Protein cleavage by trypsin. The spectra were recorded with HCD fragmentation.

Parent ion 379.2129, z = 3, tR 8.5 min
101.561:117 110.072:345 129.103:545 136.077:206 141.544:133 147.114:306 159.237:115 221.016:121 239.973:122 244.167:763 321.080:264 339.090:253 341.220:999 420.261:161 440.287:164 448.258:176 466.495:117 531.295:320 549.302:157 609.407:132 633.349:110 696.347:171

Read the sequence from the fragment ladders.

The precursor ion (m/z 379.2129, charge 3+) has a neutral mass of 1134.617 Da.

y ladder from the C-terminus, baseline water + proton = 19.018:
y1 147.114: +128.096 = K
y2 244.167: +97.053 = P
y3 341.220: +97.053 = P
y4 440.287: +99.067 = V
Whole peptide (MH+) minus the last y ion: 695.34 = a gap that this step does not resolve

b series | from N-terminus | start H+ (1.007):
b 448.258: +447.251 = a gap that this step does not resolve
b 549.302: +101.044 = T
b 696.347: +147.045 = M(+15.99)

Combined: [447.251 Da]TM[+15.9949]VPPK. These steps give only the mass of each gap.

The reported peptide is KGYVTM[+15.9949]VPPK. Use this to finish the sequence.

- KGYV: calculated 447.248, observed 447.251
Its calculated mass is 1134.611 Da, and the precursor gives 1134.617.

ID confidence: 0.99
Labelled peaks: 341.220 -> y_3 | 244.167 -> y_2 | 129.103 -> y_1-H2O | 531.295 -> b_5-H2O | 147.114 -> y_1 | 136.077 -> Imm-Y | 448.258 -> b_4 | 696.347 -> b_6 | 440.287 -> y_4 | 420.261 -> a_4 | 549.302 -> b_5